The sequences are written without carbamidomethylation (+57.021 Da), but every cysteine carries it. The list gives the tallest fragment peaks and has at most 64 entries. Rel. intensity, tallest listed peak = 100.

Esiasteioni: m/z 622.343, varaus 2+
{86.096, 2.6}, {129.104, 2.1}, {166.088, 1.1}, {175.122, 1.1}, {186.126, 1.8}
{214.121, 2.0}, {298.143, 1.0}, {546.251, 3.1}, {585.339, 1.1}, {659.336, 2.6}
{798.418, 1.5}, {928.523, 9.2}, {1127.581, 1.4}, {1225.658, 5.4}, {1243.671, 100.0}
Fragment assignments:
- parent, 1243.67
- y7, 928.52
- y4, 546.25
- immonium L/I, 86.10
- y5, 659.34
- y6-NH3, 798.42
- y9-NH3, 1127.58
- b5, 585.34
- y1, 175.12
- b3-H2O, 298.14
Interpretation: VSEIRLPNCR
Reliability: highly likely, 90%
Calculated mass: 1242.6503 Da; Matched intensity: 91%; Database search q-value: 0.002; Observed mass: 1242.671 Da; Cleavage: one end was not made by the enzyme; Order taken from the database: V1-E3, I4-R5, P7-C9

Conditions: The sample was sourced from Malus domestica. The study asks whether the apple kinase MdMPK4 phosphorylates the transcription factor MdERF17, which contributes to chlorophyll degradation in fruit peel. An in vitro kinase assay was run and the reaction product was analysed by LC-MS/MS to map phosphorylation sites. Experimental condition: extract: in-gel chymotrypsin digest. The sample was digested using chymotrypsin. Instrument of acquisition: Q Exactive.